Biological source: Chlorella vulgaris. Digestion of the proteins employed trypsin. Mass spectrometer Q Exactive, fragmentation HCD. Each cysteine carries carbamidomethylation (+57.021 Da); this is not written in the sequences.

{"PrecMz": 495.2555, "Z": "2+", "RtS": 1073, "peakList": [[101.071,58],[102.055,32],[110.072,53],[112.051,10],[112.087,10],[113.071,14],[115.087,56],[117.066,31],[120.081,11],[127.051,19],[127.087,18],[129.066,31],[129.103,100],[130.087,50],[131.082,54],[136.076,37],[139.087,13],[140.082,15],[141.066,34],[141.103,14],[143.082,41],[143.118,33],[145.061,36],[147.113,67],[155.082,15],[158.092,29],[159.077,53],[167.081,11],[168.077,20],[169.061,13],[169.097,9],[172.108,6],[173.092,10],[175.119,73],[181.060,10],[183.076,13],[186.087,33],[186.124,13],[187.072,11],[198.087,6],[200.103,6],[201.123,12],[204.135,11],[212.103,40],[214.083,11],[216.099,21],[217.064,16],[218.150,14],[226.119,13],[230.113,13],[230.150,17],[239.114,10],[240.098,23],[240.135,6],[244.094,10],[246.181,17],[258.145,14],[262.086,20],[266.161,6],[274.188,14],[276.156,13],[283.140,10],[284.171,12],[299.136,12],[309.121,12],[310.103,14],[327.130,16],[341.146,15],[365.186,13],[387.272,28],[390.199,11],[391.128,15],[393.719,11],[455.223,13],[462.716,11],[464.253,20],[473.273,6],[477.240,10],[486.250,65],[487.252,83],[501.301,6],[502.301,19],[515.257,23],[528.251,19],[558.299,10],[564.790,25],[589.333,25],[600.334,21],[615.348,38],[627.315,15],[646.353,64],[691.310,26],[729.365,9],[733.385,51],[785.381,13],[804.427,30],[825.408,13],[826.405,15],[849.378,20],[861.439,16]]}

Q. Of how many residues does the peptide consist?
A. Peptide length = 10 residues.

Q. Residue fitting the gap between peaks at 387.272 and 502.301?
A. The difference is 115.029, which corresponds to aspartate (D), residue mass 115.027.

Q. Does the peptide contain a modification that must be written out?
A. No modification to report.

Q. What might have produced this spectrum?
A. QGASGSDIVR
Estimated probability: 0.99
Not ruled out: none

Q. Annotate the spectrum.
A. 175.119 [y1], 486.250 [p-H2O 2+], 646.353 [y6], 101.071 [a1], 733.385 [y7], 186.087 [b2], 804.427 [y8], 158.092 [a2], 387.272 [y3], 589.333 [y5], 240.098 [b3-NH3], 216.099 [int GAS], 168.077 [b2-H2O], 502.301 [y4], 861.439 [y9], 327.130 [b4-NH3], 274.188 [y2], 169.061 [b2-NH3], 239.114 [b3-H2O], 112.087 [immonium R-NH3], 198.087 [int GAS-H2O]
Further peaks fit a co-eluting peptide: AASAYYM(ox)AK, 2+, precursor 496.23. Ions: 143.082 [b2], 147.113 [y1], 218.150 [y2], 230.113 [b3], 365.186 [y3], 528.251 [y4], 691.310 [y5], 849.378 [y7]